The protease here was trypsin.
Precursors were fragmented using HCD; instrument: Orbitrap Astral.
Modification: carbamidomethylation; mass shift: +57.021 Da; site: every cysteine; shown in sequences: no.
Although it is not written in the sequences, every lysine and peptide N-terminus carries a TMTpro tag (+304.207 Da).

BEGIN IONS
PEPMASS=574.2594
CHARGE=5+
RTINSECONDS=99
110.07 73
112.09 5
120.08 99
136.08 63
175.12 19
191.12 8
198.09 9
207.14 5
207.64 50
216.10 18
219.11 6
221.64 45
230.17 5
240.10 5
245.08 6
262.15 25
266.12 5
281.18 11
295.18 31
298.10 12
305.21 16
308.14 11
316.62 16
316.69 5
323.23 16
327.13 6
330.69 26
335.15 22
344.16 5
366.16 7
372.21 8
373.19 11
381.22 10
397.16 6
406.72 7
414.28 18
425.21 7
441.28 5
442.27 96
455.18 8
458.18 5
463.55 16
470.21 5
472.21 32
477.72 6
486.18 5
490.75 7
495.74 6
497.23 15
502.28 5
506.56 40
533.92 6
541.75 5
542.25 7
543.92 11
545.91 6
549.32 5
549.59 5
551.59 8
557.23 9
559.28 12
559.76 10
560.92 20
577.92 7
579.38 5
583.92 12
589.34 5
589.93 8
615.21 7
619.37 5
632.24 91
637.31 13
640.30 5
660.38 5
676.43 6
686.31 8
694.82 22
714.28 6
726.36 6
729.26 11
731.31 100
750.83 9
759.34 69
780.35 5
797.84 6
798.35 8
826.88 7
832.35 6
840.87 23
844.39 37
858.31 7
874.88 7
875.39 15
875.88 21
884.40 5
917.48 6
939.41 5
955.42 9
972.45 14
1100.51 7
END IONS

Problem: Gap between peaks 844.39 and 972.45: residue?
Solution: gap=128.06; residue=glutamine (Q); residue mass=128.06

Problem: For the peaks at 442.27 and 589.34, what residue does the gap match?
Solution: A residue mass of 147.07, that of phenylalanine (F), matches the observed gap of 147.07.

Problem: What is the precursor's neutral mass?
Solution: (m/z − 1.00728) × 5 = 2866.261 Da.

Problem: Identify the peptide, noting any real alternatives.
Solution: HFATSCHQDEYSQQIVCHCR
Certainty: almost certain, 99%

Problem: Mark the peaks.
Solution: 175.12 y1 | 335.15 y2 | 472.21 y3 | 632.24 y4 | 316.62 y4 2+ | 731.31 y5 | 366.16 y5 2+ | 844.39 y6 | 972.45 y7 | 1100.51 y8 | 797.84 y12 2+ | 442.27 b1 | 221.64 b1 2+ | 589.34 b2 | 295.18 b2 2+ | 660.38 b3 | 330.69 b3 2+ | 381.22 b4 2+ | 637.31 b8 2+ | 425.21 b8 3+ | 694.82 b9 2+ | 463.55 b9 3+ | 759.34 b10 2+ | 506.56 b10 3+ | 840.87 b11 2+ | 560.92 b11 3+ | 884.40 b12 2+ | 589.93 b12 3+ | 455.18 y3-NH3 | 615.21 y4-NH3 | 714.28 y5-NH3 | 955.42 y7-NH3 | 542.25 y8-NH3 2+ | 372.21 b4-H2O 2+ | 495.74 b6-H2O 2+ | 686.31 b9-NH3 2+ | 750.83 b10-NH3 2+ | 832.35 b11-NH3 2+ | 875.39 b12-H2O 2+ | 875.88 b12-NH3 2+ | 939.41 b13-H2O 2+ | 414.28 a1 | 191.12 int FA-CO | 198.09 int SQ-H2O | 216.10 int SQ | 219.11 int FA | 245.08 int DE | 266.12 int HQ | 298.10 int CH | 344.16 int SQQ | 373.19 int IVC | 397.16 int VCH | 486.18 int TSCH | 110.07 Imm-H | 112.09 Imm-R-NH3 | 120.08 Imm-F | 136.08 Imm-Y | 305.21 intact tag | 798.35 y12 2+ isotope

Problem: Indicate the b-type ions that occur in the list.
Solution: b1, b2, b3, b4, b8, b9, b10, b11 and b12.

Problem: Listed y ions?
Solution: y1, y2, y3, y4, y5, y6, y7, y8 and y12.

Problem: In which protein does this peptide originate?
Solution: Laminin subunit beta-2 (LAMB2, P55268), residues 938 to 957.